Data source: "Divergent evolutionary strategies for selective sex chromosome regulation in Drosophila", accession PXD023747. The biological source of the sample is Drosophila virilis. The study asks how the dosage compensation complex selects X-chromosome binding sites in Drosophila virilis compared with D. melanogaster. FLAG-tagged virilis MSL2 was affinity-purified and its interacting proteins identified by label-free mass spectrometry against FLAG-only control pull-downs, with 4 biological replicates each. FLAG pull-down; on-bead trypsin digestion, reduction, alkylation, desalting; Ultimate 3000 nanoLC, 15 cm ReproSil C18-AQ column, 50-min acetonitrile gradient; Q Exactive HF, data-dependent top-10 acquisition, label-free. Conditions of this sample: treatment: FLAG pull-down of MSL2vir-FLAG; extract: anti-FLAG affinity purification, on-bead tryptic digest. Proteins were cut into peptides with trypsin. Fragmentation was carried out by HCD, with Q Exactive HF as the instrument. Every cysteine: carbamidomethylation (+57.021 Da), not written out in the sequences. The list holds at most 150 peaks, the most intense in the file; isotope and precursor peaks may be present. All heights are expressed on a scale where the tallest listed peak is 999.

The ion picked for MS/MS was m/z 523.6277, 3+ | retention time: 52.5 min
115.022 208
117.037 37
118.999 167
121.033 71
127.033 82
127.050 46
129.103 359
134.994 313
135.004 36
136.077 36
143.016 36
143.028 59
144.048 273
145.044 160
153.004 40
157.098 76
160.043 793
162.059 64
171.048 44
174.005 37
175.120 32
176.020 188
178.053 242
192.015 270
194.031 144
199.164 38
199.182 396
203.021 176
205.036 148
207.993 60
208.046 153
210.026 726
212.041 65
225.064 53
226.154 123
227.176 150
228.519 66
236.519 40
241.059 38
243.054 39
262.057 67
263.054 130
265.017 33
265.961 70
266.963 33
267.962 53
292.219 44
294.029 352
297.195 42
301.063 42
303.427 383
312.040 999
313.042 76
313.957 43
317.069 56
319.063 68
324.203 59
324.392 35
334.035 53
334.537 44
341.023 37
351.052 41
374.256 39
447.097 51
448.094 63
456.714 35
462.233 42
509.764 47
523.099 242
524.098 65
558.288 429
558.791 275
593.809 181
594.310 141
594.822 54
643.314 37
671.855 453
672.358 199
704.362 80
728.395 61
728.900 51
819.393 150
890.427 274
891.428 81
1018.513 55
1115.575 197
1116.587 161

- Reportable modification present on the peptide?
  No.

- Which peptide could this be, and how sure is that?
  {"ILGVAPKADLEETGR": "99%"}

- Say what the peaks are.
  175.12 [y1] | 199.18 [a2] | 227.18 [b2] | 297.20 [int APK] | 462.23 [y4] | 509.76 [y9^2] | 558.29 [y10^2] | 558.79 [y10^2+i] | 593.81 [y11^2] | 594.31 [y11^2+i] | 671.86 [y13^2] | 672.36 [y13^2+i] | 704.36 [y6] | 728.40 [y14^2] | 728.90 [y14^2+i] | 819.39 [y7] | 890.43 [y8] | 891.43 [y8+i] | 1018.51 [y9] | 1115.58 [y10] | 1116.59 [y10+i]

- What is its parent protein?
  ATP synthase subunit alpha (Dvir\GJ22050, B4LIV0), residues 56 to 70.

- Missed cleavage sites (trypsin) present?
  The peptide has 1, after K7.

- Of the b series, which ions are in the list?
  b2.

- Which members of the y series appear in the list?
  y1, y4, y6, y7, y8, y9, y10, y11, y13 and y14.